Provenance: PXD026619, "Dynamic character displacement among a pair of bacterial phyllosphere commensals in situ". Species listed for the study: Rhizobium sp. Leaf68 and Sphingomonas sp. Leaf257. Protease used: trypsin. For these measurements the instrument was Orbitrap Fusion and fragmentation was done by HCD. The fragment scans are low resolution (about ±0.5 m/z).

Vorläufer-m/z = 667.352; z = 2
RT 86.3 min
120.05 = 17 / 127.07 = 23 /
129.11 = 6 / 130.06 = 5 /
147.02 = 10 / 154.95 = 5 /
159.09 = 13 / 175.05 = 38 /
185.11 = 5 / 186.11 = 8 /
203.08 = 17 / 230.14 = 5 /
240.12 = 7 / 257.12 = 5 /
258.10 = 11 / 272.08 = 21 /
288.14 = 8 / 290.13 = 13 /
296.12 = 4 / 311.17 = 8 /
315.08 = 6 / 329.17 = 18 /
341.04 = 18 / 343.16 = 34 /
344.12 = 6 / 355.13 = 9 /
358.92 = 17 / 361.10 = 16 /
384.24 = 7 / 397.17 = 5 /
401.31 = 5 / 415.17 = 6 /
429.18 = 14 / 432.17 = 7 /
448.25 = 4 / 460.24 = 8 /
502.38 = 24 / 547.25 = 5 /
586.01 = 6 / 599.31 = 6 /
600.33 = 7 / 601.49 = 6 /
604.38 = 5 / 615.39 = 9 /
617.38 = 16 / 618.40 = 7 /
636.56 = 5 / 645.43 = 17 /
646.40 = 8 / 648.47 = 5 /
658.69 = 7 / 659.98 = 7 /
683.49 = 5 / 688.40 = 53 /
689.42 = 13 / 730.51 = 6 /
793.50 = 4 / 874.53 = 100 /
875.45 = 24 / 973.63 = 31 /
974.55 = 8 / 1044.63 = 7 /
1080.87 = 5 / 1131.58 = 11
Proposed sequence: AMSAVWADTLIR, probability 0.99
Formula: C59H96N16O17S | Calculated mass: 1332.6860 Da | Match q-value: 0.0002 | Measured neutral mass: 1332.689 Da | Order taken from the database: A1-M2, I11-R12
Identified fragments: 874.53 is y7; 688.40 is y6; 175.05 is a2 or y1; 343.16 is b4-H2O; 973.63 is y8; 875.45 is y7+i; 502.38 is y4; 272.08 is b3-H2O; 203.08 is b2; 617.38 is y5; 361.10 is b4; 290.13 is b3; 159.09 is Imm-W; 689.42 is y6+i; 1131.58 is y10; 288.14 is y2; 186.11 is b2-NH3; 974.55 is y8+i; 460.24 is b5; 432.17 is a5; 600.33 is y5-NH3; 1044.63 is y9; 384.24 is y3-NH3; 599.31 is y5-H2O; 401.31 is y3; 185.11 is b2-H2O